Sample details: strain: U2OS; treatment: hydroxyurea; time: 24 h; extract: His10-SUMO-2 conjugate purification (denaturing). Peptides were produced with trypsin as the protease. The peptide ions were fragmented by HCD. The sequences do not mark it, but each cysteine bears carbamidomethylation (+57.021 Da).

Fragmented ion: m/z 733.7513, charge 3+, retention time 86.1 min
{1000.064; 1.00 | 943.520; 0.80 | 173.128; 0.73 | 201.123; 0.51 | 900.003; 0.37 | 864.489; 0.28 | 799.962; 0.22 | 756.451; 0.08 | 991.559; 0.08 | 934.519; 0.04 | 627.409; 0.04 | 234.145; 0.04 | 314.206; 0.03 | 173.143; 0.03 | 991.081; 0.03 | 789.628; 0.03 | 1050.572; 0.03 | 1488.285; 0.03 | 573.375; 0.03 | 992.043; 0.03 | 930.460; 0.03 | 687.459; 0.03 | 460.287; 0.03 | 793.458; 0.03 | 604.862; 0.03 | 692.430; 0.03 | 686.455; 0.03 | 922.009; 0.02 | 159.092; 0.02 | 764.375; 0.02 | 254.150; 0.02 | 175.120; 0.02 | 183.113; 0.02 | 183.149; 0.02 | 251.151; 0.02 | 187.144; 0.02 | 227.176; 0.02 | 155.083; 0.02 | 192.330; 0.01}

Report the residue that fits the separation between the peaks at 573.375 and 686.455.
Observed difference: 113.080. Matching residue: leucine or isoleucine (L/I). Residue mass: 113.084.

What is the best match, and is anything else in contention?
TVLSAESEELNRALILTLAR - confident

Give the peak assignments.
173.13: a2 | 175.12: y1 | 183.11: b2-H2O | 201.12: b2 | 227.18: internal LI | 314.21: b3 | 460.29: y4 | 573.38: y5 | 627.41: y11^2 | 686.46: y6 | 756.45: y13^2 | 799.96: y14^2 | 864.49: y15^2 | 900.00: y16^2 | 934.52: y17-H2O^2 | 943.52: y17^2 | 991.56: y18-NH3^2 | 1000.06: y18^2

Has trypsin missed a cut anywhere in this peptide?
Uncut after R12; total 1.